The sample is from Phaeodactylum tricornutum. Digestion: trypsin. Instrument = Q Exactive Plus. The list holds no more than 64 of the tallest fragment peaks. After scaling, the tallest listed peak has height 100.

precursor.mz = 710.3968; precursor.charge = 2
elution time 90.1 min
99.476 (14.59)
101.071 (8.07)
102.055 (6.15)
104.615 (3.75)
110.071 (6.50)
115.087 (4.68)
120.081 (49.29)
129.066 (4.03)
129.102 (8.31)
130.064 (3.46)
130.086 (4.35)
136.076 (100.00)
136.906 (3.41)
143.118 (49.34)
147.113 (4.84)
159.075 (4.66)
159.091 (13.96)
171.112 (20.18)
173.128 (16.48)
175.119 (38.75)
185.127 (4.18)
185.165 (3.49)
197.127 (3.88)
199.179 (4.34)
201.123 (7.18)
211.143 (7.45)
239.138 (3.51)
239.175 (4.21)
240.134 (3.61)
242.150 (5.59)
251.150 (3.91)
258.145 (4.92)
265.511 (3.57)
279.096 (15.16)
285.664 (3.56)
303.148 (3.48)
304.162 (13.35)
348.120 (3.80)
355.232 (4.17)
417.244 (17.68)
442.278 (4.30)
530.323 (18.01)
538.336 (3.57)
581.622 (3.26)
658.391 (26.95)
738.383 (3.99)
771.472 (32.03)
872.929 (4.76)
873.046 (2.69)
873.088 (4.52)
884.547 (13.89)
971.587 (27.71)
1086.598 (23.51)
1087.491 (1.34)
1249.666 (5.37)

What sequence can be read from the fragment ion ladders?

The precursor, m/z 710.3968 with charge state 2+, has neutral mass 1418.779 Da.

The y series is read from the C-terminus and starts from water plus a proton (19.018):
y1 175.119: +156.101 = R
y2 304.162: +129.043 = E
y3 417.244: +113.082 = L/I
y4 530.323: +113.079 = L/I
y5 658.391: +128.068 = Q
y6 771.472: +113.081 = L/I
y7 884.547: +113.075 = L/I
y8 971.587: +87.040 = S
y9 1086.598: +115.011 = D
y10 1249.666: +163.068 = Y
Beyond the last y ion, up to the whole peptide (MH+): 170.12 = a gap, perhaps A + V, or G + L/I

These steps get as far as (170.12 Da)YDSLLQLLER, leaving the gaps open. L stands for leucine or isoleucine, which have the same mass.

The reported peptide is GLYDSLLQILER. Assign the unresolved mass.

Gap 170.12 -> GL (170.106)
Calculated mass 1418.777 Da; observed 1418.779 Da.

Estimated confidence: 99%
Peak labels: {"imm(Q)": 101.071, "imm(E)": 102.055, "imm(Y)": 136.076, "a2": 143.118, "b2": 171.112, "int(SL-28)": 173.128, "y1": 175.119, "int(SL)": 201.123, "int(LQ)": 242.150, "int(YD)": 279.096, "y2": 304.162, "int(LLQ)": 355.232, "y3": 417.244, "y4": 530.323, "y5": 658.391, "y6": 771.472, "y7": 884.547, "y8": 971.587, "y9": 1086.598, "y10": 1249.666}